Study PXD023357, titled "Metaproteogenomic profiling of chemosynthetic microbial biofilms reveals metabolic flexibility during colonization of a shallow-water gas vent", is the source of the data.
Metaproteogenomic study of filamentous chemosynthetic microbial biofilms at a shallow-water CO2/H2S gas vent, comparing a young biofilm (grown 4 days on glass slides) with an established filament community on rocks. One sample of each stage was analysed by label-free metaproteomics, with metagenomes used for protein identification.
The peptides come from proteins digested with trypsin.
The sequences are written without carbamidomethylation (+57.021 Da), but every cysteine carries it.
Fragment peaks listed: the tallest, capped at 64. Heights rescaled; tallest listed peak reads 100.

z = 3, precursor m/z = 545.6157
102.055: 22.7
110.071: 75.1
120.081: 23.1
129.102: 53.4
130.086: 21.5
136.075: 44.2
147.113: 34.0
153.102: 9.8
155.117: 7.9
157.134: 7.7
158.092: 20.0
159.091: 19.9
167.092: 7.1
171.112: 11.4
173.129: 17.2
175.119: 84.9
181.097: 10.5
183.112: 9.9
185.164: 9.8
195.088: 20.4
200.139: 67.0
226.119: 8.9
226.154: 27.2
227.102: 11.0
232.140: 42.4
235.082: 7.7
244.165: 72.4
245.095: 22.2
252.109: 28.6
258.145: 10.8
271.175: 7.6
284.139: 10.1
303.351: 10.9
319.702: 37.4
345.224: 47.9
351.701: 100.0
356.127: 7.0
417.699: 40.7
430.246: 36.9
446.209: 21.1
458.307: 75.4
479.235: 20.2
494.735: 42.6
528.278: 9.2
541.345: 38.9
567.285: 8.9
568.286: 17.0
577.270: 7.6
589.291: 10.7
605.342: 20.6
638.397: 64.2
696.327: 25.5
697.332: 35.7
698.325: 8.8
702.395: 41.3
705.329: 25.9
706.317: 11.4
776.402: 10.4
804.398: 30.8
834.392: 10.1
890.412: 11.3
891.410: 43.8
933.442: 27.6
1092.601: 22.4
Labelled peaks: 102.055 imm E, 110.071 imm H, 158.092 y1-17, 175.119 y1, 200.139 a2, 232.140 y2, 319.702 y6-64^2, 345.224 y3, 351.701 y6^2, 458.307 y4, 479.235 b4, 541.345 y5-64, 605.342 y5, 638.397 y6-64, 702.395 y6, 705.329 b6, 776.402 a7, 804.398 b7, 933.442 b8, 1092.601 y10-64
Likeliest peptide: NINHPEVEPM(+15.99)IIGR 98%
Mass error: +0.4 ppm
Share of listed intensity explained: 50%
Bond coverage: 9 of 13
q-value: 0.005
Observed mass: 1633.825 Da
Peptide ends: one end was not made by the enzyme
Residues whose order the peaks leave open: N1-H4, P5-E6